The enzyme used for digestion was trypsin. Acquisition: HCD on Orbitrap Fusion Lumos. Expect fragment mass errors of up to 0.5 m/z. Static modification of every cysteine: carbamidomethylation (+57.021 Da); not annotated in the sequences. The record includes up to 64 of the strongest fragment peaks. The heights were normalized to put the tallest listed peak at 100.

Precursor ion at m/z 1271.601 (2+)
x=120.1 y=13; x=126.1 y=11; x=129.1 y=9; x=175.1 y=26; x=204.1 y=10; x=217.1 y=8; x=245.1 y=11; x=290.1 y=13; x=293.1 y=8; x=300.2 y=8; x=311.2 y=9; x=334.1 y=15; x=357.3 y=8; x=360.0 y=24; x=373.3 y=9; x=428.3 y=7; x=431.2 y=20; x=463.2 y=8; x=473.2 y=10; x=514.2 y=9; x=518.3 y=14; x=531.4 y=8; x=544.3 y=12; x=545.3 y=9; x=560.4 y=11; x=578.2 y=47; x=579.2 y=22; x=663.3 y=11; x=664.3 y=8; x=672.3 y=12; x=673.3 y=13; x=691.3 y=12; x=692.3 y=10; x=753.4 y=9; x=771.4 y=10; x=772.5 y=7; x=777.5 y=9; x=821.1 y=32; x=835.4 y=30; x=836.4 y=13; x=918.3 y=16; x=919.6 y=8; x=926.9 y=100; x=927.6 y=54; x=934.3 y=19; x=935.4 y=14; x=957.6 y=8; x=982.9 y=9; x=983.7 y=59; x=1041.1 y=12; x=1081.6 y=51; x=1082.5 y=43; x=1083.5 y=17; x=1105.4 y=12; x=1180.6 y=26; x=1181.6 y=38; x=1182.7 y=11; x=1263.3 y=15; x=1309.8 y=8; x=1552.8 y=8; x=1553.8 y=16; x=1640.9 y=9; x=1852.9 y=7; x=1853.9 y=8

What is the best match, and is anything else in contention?
  FADEDIPDSPFKVFVTSEVEDR: 0.99

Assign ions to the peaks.
y1 (175.1) | y2 (290.1) | b3 (334.1) | b4 (463.2) | y4 (518.3) | b5 (578.2) | b5 M+1 (579.2) | a6 (663.3) | b6-H2O (673.3) | b6 (691.3) | y7 (835.4) | y7 M+1 (836.4) | y16²⁺ (926.9) | y8 (934.3) | y8 M+1 (935.4) | y9 (1081.6) | y9 M+1 (1082.5) | y10 (1180.6) | y13 (1552.8)

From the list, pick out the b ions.
b3, b4, b5 and b6.

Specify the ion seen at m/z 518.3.
The peak at m/z 518.3 comes from y4, that is, the last 4 residues (VEDR), charge 1+.

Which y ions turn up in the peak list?
y1, y2, y4, y7, y8, y9, y10, y13 and y16.

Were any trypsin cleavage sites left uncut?
The enzyme failed to cut after K12, giving a count of 1.